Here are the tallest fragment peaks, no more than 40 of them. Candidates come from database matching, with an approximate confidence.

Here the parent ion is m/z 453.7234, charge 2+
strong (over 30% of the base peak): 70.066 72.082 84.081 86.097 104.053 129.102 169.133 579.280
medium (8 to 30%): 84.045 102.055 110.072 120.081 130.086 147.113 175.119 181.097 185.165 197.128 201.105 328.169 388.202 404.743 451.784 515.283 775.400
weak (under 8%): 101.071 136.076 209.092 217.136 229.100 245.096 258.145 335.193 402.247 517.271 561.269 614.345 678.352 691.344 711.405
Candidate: MPVPM(+15.99)TSK (almost certain, 99%)
PTMs: oxidation on M5 | Elemental formula: C38H67N9O12S2 | Calculated mass: 905.4351 Da | Matched intensity: 68% | Bonds covered: 5 of 7 | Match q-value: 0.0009 | Order taken from the database: P4-M5, T6-S7
Peak identities:
70.066,immonium P
72.082,immonium V
84.081,immonium K-NH3
104.053,immonium M
129.102,y1-H2O
130.086,y1-NH3
147.113,y1
169.133,int. PV-CO
197.128,int. PV
201.105,a2
229.100,b2
245.096,int. PM(+15.99)
328.169,b3
335.193,y3
388.202,y7²⁺
515.283,y5-CH4SO
561.269,y5-H2O
579.280,y5
678.352,y6
711.405,y7-CH4SO
775.400,y7

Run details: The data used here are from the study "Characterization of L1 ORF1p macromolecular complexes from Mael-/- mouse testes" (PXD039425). Derived from Mus musculus. Digested with trypsin. Tandem mass spectra were obtained on Q Exactive by means of HCD fragmentation.